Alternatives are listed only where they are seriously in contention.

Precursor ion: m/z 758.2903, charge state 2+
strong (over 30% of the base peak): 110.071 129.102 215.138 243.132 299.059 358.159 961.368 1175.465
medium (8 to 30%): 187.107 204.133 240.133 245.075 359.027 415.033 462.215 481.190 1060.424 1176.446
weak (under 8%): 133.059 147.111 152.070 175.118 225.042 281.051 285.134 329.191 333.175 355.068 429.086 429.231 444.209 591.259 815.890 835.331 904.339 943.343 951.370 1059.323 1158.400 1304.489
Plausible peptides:
1) IEDVGS[Phospho]DEEEEGK (0.99)
Chemical formula: C57H91N14O32P
Calculated monoisotopic mass: 1514.5661 Da
Error: -0.1 ppm
Intensity explained: 69%
Backbone bonds with an ion: 8 of 12
Neutral mass: 1514.566 Da
Stretches of unproven order: I1-E2, V4-S6, D7-E8
Assignments:
* 129.102 = y1-H2O
* 147.111 = y1
* 187.107 = y2-NH3
* 204.133 = y2
* 215.138 = a2
* 243.132 = b2
* 245.075 = int ED
* 333.175 = y3
* 358.159 = b3
* 444.209 = y4-H2O
* 462.215 = y4
* 481.190 = y9-H3PO4²⁺
* 591.259 = y5
* 835.331 = y7
* 904.339 = y8-H3PO4
* 961.368 = y9-H3PO4
* 1060.424 = y10-H3PO4
* 1158.400 = y10
* 1175.465 = y11-H3PO4
* 1304.489 = y12-H3PO4

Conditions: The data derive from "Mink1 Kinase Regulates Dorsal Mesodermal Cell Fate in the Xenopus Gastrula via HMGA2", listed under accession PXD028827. Species sampled: Xenopus tropicalis. Recorded for this sample: material: whole embryo lysate, soluble fraction; genotype: mink1 crispant; treatment: Cas9 with mink1 sgRNA injection; time: stage 10. Spectra from LTQ Orbitrap Elite.